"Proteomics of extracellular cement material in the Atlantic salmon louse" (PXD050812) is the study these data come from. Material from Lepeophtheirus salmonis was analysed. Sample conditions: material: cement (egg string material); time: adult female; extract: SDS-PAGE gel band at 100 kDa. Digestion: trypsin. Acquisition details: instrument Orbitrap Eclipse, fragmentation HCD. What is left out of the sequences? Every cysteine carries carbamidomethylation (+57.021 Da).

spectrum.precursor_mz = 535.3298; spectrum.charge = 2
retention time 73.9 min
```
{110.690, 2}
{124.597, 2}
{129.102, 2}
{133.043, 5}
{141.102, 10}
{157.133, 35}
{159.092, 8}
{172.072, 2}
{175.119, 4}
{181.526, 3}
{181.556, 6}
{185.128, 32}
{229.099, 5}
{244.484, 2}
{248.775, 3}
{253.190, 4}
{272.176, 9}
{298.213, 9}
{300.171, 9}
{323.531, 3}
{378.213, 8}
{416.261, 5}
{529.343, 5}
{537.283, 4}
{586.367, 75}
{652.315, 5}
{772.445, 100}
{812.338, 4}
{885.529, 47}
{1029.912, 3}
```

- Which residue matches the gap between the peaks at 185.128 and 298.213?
  The separation is 113.085, consistent with leucine or isoleucine (L/I) at residue mass 113.084.

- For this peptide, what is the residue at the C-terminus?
  Arginine, R.

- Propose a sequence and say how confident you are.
  AIIWGLQIR
How sure: very strong
Lower-ranked matches: none in contention

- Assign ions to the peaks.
  y1 175.12, y3 416.26, y4 529.34, y5 586.37, y6 772.45, y7 885.53, b2 185.13, b3 298.21, y6-NH3++ 378.21, a2 157.13, internal-IW-CO 272.18, internal-IW 300.17, immonium W 159.09

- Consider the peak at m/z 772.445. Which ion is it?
  The ion at m/z 772.445 is y6, corresponding to the last 6 residues (WGLQIR), charge 1+.

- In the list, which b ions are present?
  b2 and b3.

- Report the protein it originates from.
  ATP citrate synthase (Atpcl, A0A0K2TEG0), residues 293 to 301; number of other genes with the same peptide: 1.

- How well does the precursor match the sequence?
  theoretical_mz=535.3295; error=+0.6 ppm.